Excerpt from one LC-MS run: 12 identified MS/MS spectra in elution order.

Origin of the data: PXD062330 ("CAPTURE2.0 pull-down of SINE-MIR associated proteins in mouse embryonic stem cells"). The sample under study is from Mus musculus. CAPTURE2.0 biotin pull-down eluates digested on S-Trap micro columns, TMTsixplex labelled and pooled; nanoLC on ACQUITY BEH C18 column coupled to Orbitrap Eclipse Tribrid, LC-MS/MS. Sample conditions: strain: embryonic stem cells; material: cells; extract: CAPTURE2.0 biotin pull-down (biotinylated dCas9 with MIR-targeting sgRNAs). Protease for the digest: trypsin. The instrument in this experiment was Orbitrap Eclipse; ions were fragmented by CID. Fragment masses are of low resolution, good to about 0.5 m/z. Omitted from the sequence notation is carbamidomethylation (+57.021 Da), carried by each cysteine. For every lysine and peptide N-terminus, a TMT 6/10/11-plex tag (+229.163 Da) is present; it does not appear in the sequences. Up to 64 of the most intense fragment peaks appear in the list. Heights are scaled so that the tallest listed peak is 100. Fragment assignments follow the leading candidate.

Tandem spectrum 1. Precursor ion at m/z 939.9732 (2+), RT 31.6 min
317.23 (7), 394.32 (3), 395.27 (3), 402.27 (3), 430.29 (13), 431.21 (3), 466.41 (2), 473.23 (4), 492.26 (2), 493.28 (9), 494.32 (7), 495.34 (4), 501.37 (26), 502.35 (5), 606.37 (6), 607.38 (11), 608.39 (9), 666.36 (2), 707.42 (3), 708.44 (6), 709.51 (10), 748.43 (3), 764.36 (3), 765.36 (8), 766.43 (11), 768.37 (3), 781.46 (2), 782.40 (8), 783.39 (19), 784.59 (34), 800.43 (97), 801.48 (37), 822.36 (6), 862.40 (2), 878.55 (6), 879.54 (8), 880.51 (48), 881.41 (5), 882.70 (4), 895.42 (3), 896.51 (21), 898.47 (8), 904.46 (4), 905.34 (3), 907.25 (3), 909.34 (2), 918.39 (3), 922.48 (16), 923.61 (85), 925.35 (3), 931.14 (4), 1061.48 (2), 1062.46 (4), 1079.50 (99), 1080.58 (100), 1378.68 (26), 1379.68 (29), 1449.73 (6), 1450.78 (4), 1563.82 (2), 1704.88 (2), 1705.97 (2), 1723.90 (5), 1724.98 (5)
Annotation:
- b1, 317.23
- a2, 402.27
- b2, 430.29
- b2 M+1, 431.21
- b3, 501.37
- b3 M+1, 502.35
- y5, 666.36
- b6-H2O, 782.40
- b6-NH3, 783.39
- b6, 800.43
- b6 M+1, 801.48
- b7-H2O, 879.54
- precursor-H2O(2+), 931.14
- y9-H2O, 1061.48
- y9-NH3, 1062.46
- y9, 1079.50
- y12, 1378.68
- y13, 1449.73
- y13 M+1, 1450.78
- b14, 1704.88
- b14 M+1, 1705.97
First choice: SLAPSDPQTSYAQER (probable, 90%)
Error: -0.2 ppm
Share of listed intensity explained: 43%
Source protein: Paternally-expressed gene 3 protein (Peg3, Q3URU2)
Taxon: Mus musculus
Residues whose order the peaks leave open: P4-D6, P7-S10, Y11-E14

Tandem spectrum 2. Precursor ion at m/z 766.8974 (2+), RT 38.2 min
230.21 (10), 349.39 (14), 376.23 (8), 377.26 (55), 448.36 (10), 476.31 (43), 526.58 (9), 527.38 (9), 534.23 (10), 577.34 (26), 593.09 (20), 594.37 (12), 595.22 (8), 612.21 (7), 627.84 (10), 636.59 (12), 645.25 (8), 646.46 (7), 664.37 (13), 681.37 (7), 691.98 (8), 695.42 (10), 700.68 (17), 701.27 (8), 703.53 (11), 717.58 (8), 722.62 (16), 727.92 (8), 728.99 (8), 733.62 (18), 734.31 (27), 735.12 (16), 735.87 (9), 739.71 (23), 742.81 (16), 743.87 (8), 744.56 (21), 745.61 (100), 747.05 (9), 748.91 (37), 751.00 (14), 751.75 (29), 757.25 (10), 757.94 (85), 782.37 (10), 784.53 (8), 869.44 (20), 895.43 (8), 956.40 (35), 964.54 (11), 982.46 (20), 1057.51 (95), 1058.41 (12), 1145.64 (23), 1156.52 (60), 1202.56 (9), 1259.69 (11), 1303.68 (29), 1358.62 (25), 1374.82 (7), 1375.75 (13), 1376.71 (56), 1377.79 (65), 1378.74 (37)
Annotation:
- a1, 349.39
- b1, 377.26
- a2, 448.36
- b2, 476.31
- y5-NH3, 534.23
- b3, 577.34
- b4, 664.37
- y7, 695.42
- precursor-H2O(2+), 757.94
- y8, 782.37
- y9, 869.44
- b7, 895.43
- y10, 956.40
- b8-H2O, 964.54
- b8, 982.46
- y11, 1057.51
- y11 M+1, 1058.41
- b9, 1145.64
- y12, 1156.52
- b10, 1202.56
- b11, 1259.69
- b12, 1358.62
First choice: FVTSSSGSYGGVR (confident, 99%)
Error: -2.0 ppm
Share of listed intensity explained: 44%
Source protein: Keratin, type I cytoskeletal 19 (Krt19, P19001)
Taxon: Mus musculus
Residues whose order the peaks leave open: none

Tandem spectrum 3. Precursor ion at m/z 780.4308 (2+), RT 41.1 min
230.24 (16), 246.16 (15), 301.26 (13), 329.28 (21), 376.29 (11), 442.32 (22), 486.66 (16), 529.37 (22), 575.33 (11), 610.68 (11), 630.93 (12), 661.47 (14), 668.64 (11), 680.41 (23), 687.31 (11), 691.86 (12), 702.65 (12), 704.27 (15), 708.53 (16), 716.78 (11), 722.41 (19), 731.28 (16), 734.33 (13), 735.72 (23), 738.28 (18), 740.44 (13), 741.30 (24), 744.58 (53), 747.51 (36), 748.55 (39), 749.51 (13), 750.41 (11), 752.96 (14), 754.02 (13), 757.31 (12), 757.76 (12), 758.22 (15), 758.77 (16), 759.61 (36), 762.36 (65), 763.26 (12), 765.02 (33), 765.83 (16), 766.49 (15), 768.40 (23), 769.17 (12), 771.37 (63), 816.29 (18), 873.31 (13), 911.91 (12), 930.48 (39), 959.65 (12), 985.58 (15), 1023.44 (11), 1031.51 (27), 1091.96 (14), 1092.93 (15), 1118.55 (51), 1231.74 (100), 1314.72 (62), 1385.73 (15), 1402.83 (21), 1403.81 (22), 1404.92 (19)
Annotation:
- y2, 246.16
- a1, 301.26
- b1, 329.28
- b2, 442.32
- b3, 529.37
- y5, 575.33
- b5, 687.31
- b6, 744.58
- precursor-H2O(2+), 771.37
- y8, 816.29
- y9, 873.31
- y10, 930.48
- b9, 985.58
- y11, 1031.51
- y12, 1118.55
- y13, 1231.74
- b12, 1314.72
- b13, 1385.73
First choice: VLSTGGPGSSLEAR (confident, 99%)
Error: -3.0 ppm
Share of listed intensity explained: 41%
Source protein: Protein Wiz (Wiz, O88286)
Taxon: Mus musculus
Residues whose order the peaks leave open: P7-S9, S10-E12

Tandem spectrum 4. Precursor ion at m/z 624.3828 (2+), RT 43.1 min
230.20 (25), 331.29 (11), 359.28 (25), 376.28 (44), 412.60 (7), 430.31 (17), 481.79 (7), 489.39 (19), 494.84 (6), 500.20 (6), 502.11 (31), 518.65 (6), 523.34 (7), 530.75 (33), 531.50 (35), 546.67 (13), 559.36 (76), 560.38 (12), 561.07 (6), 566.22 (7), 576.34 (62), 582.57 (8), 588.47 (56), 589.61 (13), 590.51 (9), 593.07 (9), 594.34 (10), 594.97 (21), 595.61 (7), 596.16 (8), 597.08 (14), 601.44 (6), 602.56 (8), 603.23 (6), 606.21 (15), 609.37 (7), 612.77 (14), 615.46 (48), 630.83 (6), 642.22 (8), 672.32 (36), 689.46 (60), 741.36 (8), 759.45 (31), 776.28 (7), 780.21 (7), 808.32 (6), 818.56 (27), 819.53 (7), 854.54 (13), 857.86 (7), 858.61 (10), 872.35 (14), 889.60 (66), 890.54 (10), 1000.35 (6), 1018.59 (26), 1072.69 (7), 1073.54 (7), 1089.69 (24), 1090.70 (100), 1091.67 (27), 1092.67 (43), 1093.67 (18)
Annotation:
- a1, 331.29
- b1, 359.28
- y1, 376.28
- b2, 430.31
- y2, 489.39
- b3, 559.36
- b3 M+1, 560.38
- y3, 576.34
- precursor-H2O(2+), 615.46
- b4, 672.32
- y4, 689.46
- b5-H2O, 741.36
- b5, 759.45
- y5, 818.56
- y5 M+1, 819.53
- b6-H2O, 854.54
- y6, 889.60
- y6 M+1, 890.54
First choice: EAEISLK (confident, 99%)
Error: -2.2 ppm
Share of listed intensity explained: 44%
Source protein: PC4 and SFRS1-interacting protein (Psip1, Q99JF8)
Taxon: Mus musculus
Residues whose order the peaks leave open: none

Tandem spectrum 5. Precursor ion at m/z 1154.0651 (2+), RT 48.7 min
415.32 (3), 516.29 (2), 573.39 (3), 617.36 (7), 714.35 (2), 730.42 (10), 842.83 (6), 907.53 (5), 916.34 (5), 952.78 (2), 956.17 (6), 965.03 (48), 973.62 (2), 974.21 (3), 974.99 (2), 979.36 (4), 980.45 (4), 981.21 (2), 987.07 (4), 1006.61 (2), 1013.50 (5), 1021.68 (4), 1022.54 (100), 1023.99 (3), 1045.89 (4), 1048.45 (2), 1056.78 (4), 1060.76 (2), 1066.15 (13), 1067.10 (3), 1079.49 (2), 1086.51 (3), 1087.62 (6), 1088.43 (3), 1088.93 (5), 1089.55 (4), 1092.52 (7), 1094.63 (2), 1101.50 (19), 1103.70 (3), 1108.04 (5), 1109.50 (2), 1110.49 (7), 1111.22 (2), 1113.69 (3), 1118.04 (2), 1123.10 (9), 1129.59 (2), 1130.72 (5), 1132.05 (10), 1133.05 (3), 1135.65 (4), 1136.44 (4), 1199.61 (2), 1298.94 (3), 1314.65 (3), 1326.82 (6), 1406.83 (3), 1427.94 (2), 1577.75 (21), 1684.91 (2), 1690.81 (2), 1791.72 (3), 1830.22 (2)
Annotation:
- b2, 415.32
- b3, 516.29
- b4, 617.36
- b5, 730.42
- b15(2+), 965.03
- b16(2+), 1022.54
- b17(2+), 1066.15
- b18(2+), 1101.50
- b8-NH3, 1113.69
- b8, 1130.72
- b10, 1326.82
- b11, 1427.94
- y14, 1577.75
- b13, 1684.91
- y15, 1690.81
First choice: GQTTLPFRPVTQEEDDSAS (confident, 99%)
Error: -3.2 ppm
Share of listed intensity explained: 57%
Source protein: Structural maintenance of chromosomes protein 6 (Smc6, Q924W5)
Taxon: Mus musculus
Residues whose order the peaks leave open: G1-Q2, P6-R8, P9-V10, Q12-E13, E14-D15

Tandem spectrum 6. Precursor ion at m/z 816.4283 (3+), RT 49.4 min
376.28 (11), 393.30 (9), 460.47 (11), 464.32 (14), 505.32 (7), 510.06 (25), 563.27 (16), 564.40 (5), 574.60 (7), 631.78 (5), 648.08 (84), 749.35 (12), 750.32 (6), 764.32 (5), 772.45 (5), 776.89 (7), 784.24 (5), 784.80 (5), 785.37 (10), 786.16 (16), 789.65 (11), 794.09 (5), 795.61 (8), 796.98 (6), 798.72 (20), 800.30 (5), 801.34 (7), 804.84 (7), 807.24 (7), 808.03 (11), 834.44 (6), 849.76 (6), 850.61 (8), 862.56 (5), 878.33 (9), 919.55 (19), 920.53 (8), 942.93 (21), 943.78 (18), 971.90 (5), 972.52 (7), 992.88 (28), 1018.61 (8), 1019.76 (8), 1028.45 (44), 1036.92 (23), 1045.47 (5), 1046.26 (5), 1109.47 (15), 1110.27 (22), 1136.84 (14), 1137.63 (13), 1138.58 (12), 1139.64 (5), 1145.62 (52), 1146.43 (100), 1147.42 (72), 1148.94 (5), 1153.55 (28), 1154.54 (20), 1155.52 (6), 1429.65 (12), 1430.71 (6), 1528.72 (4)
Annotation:
- y1, 376.28
- b1, 393.30
- y4(2+), 460.47
- b2, 464.32
- y2, 505.32
- y5(2+), 510.06
- b3, 563.27
- b3 M+1, 564.40
- y6(2+), 574.60
- y7(2+), 648.08
- b5, 749.35
- b5 M+1, 750.32
- y9(2+), 785.37
- y10(2+), 849.76
- y3, 862.56
- b6, 878.33
- y4, 919.55
- y4 M+1, 920.53
- y12(2+), 942.93
- b13(2+), 971.90
- y13(2+), 992.88
- y5, 1018.61
- y14(2+), 1028.45
- b14(2+), 1036.92
- b8, 1153.55
- b8 M+1, 1154.54
- b10, 1429.65
- b10 M+1, 1430.71
- b11, 1528.72
First choice: YAVGEECDFEVGKEK (confident, 99%)
Error: -1.1 ppm
Share of listed intensity explained: 48%
Source protein: Tyrosine-protein kinase BAZ1B (Baz1b, Q9Z277)
Taxon: Mus musculus
Residues whose order the peaks leave open: G4-E5, C7-D8

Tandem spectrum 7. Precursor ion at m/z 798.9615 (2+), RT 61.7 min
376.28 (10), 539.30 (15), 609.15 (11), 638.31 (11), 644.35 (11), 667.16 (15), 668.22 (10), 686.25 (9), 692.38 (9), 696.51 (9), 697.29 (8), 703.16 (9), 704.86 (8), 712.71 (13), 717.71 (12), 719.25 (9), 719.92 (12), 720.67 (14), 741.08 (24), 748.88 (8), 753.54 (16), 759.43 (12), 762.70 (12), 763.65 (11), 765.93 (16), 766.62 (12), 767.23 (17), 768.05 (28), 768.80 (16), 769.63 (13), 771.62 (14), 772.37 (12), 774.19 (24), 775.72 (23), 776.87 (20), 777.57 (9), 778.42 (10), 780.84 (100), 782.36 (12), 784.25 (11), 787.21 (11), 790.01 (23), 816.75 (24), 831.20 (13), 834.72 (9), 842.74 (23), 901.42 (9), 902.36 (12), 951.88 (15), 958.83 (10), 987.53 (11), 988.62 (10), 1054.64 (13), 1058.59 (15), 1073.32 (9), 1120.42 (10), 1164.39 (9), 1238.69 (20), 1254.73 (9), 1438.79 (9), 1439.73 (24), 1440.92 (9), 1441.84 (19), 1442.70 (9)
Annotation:
- y1, 376.28
- b4, 644.35
- y4-H2O, 692.38
- y5, 767.23
- precursor-H2O(2+), 790.01
- y7, 1054.64
- y9, 1254.73
First choice: ITVTWGNYGK (probable, 90%)
Error: +0.5 ppm
Share of listed intensity explained: 10%
Source protein: E3 SUMO-protein ligase PIAS4 (Pias4, Q9JM05)
Taxon: Mus musculus
Residues whose order the peaks leave open: T2-V3, G6-G9

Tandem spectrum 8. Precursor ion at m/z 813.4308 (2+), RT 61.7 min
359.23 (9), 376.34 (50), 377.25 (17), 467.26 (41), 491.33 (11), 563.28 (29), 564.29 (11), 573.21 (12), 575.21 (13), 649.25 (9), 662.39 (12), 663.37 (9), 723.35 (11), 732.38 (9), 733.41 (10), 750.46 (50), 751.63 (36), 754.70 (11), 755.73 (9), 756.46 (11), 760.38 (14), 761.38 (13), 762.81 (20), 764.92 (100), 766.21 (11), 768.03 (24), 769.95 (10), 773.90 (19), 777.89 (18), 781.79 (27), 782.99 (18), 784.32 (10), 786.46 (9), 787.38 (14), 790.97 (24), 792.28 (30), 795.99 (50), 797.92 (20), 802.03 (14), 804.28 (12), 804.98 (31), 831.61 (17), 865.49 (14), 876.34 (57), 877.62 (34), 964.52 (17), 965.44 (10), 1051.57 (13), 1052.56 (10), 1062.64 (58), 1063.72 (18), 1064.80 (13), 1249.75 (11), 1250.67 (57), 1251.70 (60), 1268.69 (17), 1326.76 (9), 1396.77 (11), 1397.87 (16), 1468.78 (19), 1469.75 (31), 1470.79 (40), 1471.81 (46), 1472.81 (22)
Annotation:
- b1, 359.23
- y1, 376.34
- y1 M+1, 377.25
- y2, 491.33
- b3, 575.21
- y4-H2O, 733.41
- y7, 1051.57
- y7 M+1, 1052.56
- y9-H2O, 1249.75
- b9, 1250.67
First choice: ESEGGWFIDK (probable, 90%)
Error: -2.0 ppm
Share of listed intensity explained: 14%
Source protein: Nuclear valosin-containing protein-like (Nvl, Q9DBY8)
Taxon: Mus musculus
Residues whose order the peaks leave open: S2-E3, G4-I8

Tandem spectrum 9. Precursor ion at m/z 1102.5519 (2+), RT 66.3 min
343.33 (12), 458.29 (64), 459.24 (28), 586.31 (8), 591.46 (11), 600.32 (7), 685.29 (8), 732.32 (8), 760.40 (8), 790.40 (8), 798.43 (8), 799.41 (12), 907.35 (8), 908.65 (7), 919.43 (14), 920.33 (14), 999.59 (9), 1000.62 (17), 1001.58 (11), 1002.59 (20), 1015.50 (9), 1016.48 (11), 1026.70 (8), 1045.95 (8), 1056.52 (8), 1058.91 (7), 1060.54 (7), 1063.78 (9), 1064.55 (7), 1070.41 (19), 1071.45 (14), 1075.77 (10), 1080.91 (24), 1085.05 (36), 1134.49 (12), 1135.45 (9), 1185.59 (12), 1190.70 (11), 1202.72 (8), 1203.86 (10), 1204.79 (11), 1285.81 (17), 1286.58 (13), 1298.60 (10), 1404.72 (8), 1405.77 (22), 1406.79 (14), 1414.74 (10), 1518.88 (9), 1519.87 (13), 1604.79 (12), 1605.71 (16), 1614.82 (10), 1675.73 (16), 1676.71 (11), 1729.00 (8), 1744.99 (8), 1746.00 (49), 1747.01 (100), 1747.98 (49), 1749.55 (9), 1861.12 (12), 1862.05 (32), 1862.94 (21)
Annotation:
- b1, 343.33
- b4, 600.32
- a5, 732.32
- b5, 760.40
- b6, 907.35
- y8, 919.43
- y10-NH3, 1060.54
- b7, 1070.41
- b7 M+1, 1071.45
- y11, 1134.49
- y11 M+1, 1135.45
- b10, 1285.81
- y14, 1604.79
- y15, 1675.73
- y15 M+1, 1676.71
- y17, 1862.05
- y17 M+1, 1862.94
First choice: LSVACFYGGTPYGGQIER (probable, 90%)
Error: -1.9 ppm
Share of listed intensity explained: 23%
Source protein: Nucleolar RNA helicase 2 (Ddx21, Q9JIK5)
Taxon: Mus musculus
Residues whose order the peaks leave open: S2-V3, G8-T10, P11-R18

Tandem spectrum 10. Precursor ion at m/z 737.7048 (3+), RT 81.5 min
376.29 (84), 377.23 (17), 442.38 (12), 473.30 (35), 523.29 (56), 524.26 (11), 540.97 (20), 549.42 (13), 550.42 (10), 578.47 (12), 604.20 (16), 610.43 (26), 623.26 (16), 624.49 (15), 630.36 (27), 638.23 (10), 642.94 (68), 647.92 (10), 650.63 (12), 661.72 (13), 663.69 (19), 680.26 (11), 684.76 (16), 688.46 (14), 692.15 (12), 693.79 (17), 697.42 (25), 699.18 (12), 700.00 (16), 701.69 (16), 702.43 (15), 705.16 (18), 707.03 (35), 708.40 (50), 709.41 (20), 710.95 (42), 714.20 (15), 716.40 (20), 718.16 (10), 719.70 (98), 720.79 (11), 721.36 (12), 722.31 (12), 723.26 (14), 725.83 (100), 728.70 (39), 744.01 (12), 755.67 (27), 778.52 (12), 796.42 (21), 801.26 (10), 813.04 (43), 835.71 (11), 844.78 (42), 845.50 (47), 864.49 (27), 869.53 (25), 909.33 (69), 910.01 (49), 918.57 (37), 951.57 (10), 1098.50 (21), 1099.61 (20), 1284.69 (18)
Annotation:
- y1, 376.29
- y1 M+1, 377.23
- y2, 523.29
- y2 M+1, 524.26
- b7-H2O(2+), 540.97
- b8(2+), 578.47
- y3, 610.43
- b3, 623.26
- b9(2+), 642.94
- b10(2+), 708.40
- b11(2+), 744.01
- y5, 796.42
- b13(2+), 844.78
- y13(2+), 845.50
- b5, 864.49
- b14(2+), 918.57
- b6, 951.57
- b7, 1098.50
- b9, 1284.69
First choice: EYTLQSFGEMADSFK (confident, 99%)
Error: -2.1 ppm
Share of listed intensity explained: 36%
Residues whose order the peaks leave open: E1-Y2, L4-Q5

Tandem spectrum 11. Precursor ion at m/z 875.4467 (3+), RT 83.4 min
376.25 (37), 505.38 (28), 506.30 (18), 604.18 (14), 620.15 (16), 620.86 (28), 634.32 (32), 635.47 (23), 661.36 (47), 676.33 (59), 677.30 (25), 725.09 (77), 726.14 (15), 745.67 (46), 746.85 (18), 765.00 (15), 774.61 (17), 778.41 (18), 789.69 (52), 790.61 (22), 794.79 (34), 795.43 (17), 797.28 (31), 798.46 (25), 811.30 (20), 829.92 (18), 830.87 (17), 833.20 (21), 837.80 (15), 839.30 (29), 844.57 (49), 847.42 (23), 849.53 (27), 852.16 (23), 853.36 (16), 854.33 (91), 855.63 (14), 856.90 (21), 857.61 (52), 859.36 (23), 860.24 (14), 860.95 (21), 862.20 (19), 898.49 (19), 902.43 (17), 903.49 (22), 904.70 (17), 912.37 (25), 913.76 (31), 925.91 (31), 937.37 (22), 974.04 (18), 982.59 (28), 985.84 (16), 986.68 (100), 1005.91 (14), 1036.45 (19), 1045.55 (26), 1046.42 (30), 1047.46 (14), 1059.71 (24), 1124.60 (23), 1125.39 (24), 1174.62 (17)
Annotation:
- y3, 376.25
- y11(2+) or y5, 604.18
- y6, 661.36
- b11(2+), 745.67
- y7, 774.61
- b12(2+), 794.79
- b13(2+), 844.57
- b14(2+), 925.91
- y8, 937.37
- b15(2+), 982.59
- y9, 1036.45
- b7, 1045.55
- b17-H2O(2+), 1059.71
First choice: EIQTWASQMNAVVYLGDINSR (probable, 90%)
Error: -3.2 ppm
Share of listed intensity explained: 22%
Source protein: Chromodomain-helicase-DNA-binding protein 1 (Chd1, P40201)
Taxon: Mus musculus
Residues whose order the peaks leave open: E1-S7, Q8-A11, G16-I18, N19-R21

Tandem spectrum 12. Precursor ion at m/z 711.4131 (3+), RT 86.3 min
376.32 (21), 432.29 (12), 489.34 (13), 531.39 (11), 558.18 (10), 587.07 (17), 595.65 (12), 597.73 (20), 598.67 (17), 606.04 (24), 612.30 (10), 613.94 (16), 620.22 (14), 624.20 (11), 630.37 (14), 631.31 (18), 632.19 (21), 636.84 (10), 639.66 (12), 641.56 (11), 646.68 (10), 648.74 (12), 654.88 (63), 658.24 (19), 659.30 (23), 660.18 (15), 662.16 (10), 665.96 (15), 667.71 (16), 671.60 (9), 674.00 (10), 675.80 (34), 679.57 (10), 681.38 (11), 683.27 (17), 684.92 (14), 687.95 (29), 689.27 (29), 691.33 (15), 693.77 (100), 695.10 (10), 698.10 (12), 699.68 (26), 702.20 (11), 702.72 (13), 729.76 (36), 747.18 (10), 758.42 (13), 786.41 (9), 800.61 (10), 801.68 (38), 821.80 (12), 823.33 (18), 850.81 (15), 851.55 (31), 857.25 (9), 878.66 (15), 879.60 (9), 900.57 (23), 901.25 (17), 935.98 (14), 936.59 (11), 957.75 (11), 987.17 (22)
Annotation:
- y4, 432.29
- y5, 531.39
- y6, 630.37
- b10(2+), 631.31
- b4-H2O, 681.38
- b11(2+), 687.95
- y7, 758.42
- b13(2+), 801.68
- b15(2+), 900.57
First choice: LVEQLFSSGAIQVVVASR (probable, 90%)
Error: -1.4 ppm
Share of listed intensity explained: 15%
Source protein: U5 small nuclear ribonucleoprotein 200 kDa helicase (Snrnp200, Q6P4T2)
Taxon: Mus musculus
Residues whose order the peaks leave open: L1-A10, A16-R18